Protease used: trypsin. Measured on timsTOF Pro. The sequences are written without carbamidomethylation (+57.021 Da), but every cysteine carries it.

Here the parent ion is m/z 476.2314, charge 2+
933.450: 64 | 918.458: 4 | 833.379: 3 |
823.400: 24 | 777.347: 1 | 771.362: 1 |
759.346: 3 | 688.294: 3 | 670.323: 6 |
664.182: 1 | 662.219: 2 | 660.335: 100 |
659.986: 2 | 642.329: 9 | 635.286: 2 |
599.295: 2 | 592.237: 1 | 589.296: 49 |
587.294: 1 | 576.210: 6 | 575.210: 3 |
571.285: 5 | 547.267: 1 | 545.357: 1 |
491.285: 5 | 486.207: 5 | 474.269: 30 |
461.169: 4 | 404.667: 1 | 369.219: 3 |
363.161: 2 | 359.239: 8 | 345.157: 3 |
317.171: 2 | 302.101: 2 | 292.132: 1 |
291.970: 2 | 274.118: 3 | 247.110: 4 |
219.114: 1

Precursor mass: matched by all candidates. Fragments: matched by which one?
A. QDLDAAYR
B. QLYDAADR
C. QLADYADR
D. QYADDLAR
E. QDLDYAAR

QYADDLAR, candidate D.

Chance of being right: 99%
Labelled peaks:
660.335	y6
589.296	y5
474.269	y4
823.400	y7
642.329	y6-H2O
359.239	y3
571.285	y5-H2O
461.169	b4-NH3
575.210	b5-H2O
345.157	b3-H2O
688.294	b6-H2O
274.118	b2-H2O
302.101	internal ADD
777.347	b7
292.132	b2